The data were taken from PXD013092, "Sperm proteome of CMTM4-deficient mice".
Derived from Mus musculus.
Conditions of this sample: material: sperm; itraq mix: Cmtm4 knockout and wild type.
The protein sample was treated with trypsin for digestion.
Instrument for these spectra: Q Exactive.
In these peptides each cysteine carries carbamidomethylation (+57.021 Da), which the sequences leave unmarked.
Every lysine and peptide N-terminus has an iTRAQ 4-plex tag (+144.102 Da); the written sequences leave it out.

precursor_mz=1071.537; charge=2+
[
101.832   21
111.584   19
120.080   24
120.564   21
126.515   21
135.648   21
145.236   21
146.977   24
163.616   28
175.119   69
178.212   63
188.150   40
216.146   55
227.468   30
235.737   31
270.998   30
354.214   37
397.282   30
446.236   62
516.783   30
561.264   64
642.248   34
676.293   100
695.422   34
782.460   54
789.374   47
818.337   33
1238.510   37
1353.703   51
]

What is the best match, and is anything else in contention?
ATEN(deam)DIYNFFSPLNPVR (very high, 99%)

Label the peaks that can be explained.
y1 (175.119) | y6 (695.422) | y7 (782.460) | y11 (1353.703) | b1 (216.146) | b3 (446.236) | b4 (561.264) | b5 (676.293) | b6 (789.374) | y3-NH3 (354.214) | a1 (188.150) | immonium F (120.080)